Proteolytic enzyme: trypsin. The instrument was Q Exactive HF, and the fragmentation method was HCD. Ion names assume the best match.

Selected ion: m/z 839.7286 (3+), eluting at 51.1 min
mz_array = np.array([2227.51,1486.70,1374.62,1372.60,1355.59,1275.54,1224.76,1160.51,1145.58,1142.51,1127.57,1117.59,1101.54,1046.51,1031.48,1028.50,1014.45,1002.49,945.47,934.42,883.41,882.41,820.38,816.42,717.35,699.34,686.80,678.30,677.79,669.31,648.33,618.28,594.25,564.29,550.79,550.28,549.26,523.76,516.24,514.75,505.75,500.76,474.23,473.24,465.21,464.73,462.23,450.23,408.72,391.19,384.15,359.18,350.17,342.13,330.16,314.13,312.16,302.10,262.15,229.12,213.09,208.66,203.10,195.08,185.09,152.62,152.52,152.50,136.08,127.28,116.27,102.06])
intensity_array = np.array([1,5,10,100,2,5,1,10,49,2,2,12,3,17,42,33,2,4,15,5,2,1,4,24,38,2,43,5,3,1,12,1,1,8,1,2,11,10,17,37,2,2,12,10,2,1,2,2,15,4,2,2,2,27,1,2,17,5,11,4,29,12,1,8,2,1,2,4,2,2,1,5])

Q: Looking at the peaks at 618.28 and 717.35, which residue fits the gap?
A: Between the peaks lies a gap of 99.07, matching valine (V), for which the residue mass is 99.07.

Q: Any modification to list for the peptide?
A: Yep: deamidation on N4.

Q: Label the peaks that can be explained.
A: 262.15 = y(2) | 391.19 = y(3) | 462.23 = y(4) | 549.26 = y(5) | 648.33 = y(6) | 820.38 = y(8) | 934.42 = y(9) | 1031.48 = y(10) | 516.24 = y(10) 2+ | 1160.51 = y(11) | 1275.54 = y(12) | 1372.60 = y(13) | 686.80 = y(13) 2+ | 474.23 = b(4) | 618.28 = b(6) | 717.35 = b(7) | 359.18 = b(7) 2+ | 816.42 = b(8) | 408.72 = b(8) 2+ | 945.47 = b(9) | 473.24 = b(9) 2+ | 1046.51 = b(10) | 523.76 = b(10) 2+ | 1145.58 = b(11) | 1486.70 = b(14) | 1014.45 = y(10)-NH3 | 1142.51 = y(11)-H2O | 677.79 = y(13)-H2O 2+ | 678.30 = y(13)-NH3 2+ | 699.34 = b(7)-H2O | 350.17 = b(7)-H2O 2+ | 1028.50 = b(10)-H2O | 514.75 = b(10)-H2O 2+ | 1127.57 = b(11)-H2O | 564.29 = b(11)-H2O 2+ | 185.09 = internal-PD-CO | 203.10 = internal-TT | 213.09 = internal-PD | 229.12 = internal-VE | 312.16 = internal-VPD | 330.16 = internal-VET | 342.13 = internal-PDE | 384.15 = internal-PNGD | 102.06 = imm(E)

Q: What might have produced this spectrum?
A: {"RTTN[Deamidated]GSVVETVPDEPNGDVSAESR": "95%"}

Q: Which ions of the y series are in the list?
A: y2, y3, y4, y5, y6, y8, y9, y10, y11, y12 and y13.

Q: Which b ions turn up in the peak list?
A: b4, b6, b7, b8, b9, b10, b11 and b14.